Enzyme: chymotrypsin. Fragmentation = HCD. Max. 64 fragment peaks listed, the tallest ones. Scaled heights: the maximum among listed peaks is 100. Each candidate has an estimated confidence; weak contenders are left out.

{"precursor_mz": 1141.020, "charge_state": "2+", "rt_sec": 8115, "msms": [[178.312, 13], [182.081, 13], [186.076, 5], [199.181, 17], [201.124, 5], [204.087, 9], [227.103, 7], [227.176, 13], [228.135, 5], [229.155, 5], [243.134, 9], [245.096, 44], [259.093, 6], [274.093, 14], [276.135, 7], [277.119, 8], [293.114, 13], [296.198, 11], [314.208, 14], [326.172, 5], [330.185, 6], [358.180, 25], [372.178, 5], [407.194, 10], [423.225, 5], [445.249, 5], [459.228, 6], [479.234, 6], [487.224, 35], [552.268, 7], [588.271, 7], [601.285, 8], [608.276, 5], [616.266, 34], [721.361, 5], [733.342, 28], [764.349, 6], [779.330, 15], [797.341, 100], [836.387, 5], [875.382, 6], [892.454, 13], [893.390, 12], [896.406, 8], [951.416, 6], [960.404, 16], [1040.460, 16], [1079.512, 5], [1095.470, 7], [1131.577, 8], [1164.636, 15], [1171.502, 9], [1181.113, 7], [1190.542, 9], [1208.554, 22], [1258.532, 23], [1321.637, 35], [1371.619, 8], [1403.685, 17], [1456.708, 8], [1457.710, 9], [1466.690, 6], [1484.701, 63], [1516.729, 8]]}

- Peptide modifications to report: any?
  Yes, the peptide bears oxidation on M14.

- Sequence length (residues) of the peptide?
  18 residues long.

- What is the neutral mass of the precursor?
  Using (m/z − 1.00728) × 2, the mass is 2280.025 Da.

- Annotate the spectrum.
  y1+ 182.081 | y6+ 797.341 | y7+ 960.404 | b2+ 227.176 | b3+ 314.208 | b4+ 445.249 | b6+ 721.361 | b7+ 836.387 | b8+ 951.416 | b9+ 1079.512 | b10+ 1208.554 | b11+ 1321.637 | b12+ 1484.701 | y2-H2O+ 293.114 | y6-CH4SO+ 733.342 | y6-H2O+ 779.330 | y7-CH4SO+ 896.406 | b3-H2O+ 296.198 | b10-H2O+ 1190.542 | b12-H2O+ 1466.690 | a2+ 199.181 | a12+ 1456.708 | IS internal 201.124 | EL internal 243.134 | PM(+15.99) internal 245.096 | EE internal 259.093 | FE internal 277.119 | PM(+15.99)I internal 358.180 | IEE internal 372.178 | ISMF internal 479.234 | PM(+15.99)IE internal 487.224 | PM(+15.99)IEE internal 616.266 | a12+ iso1 1457.710

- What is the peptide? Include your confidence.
  IISMFEDDKELYPM(+15.99)IEEY (99%)

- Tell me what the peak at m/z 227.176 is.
  m/z 227.176 is labelled b2+, which refers to the first 2 residues (II), charge 1+.

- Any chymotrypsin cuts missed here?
  2, after F5 and L11.